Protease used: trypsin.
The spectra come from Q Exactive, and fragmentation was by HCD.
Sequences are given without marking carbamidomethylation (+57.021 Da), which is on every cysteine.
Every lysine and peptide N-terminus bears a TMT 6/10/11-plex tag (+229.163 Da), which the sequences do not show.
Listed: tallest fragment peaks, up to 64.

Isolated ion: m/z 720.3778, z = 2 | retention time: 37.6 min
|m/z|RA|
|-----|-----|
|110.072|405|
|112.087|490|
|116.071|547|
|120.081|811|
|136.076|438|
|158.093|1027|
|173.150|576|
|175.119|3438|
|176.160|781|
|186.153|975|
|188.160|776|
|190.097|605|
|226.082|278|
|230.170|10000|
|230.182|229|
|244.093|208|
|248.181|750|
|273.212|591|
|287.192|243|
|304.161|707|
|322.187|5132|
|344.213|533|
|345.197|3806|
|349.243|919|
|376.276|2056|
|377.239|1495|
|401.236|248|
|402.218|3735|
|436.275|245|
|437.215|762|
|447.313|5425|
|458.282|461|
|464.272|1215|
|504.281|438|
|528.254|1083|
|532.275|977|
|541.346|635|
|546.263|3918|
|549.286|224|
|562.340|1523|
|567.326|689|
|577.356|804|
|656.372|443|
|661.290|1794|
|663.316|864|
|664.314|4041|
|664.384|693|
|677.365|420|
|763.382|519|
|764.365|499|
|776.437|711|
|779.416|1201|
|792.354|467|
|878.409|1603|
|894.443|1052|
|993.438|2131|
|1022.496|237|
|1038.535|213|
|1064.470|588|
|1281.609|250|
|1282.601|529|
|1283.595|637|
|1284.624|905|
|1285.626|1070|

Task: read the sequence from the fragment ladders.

For precursor m/z 720.3778 and charge 2+: neutral mass 1438.741 Da.

Reading from the C-terminal end, the y series starts at water plus a proton (19.018):
y1 376.276: +357.258 = K(+229.16)
y2 447.313: +71.037 = A
y3 562.340: +115.027 = D
y4 677.365: +115.025 = D
y5 776.437: +99.072 = V
y7 1038.535: +262.098 = possibly D + F, or M + M (order not shown)
From the last y ion to the whole peptide (MH+): 401.21 = possibly D + G, after taking off the terminal +229.16 (order not shown)

Starting from a proton (1.007), the b series reads from the N-terminus:
b1 287.192: +286.185 = G with the terminal +229.16
b2 402.218: +115.026 = D
b3 549.286: +147.068 = F
b4 664.314: +115.028 = D
b5 763.382: +99.068 = V
b6 878.409: +115.027 = D
b7 993.438: +115.029 = D
b8 1064.470: +71.032 = A
Subtracting water and the last b ion from MH+: 357.27 = K(+229.16)

The sequence assigned to this spectrum is GDFDVDDAK, and its computed mass is 1438.735 Da.

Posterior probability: 99%
Ion assignments: 230.170 [whole tag]; 447.313 [y2]; 664.314 [b4]; 402.218 [b2]; 993.438 [b7]; 376.276 [y1]; 878.409 [b6]; 562.340 [y3]; 120.081 [immonium F]; 776.437 [y5]; 1064.470 [b8]; 763.382 [b5]; 677.365 [y4]; 287.192 [b1]; 549.286 [b3]; 1038.535 [y7]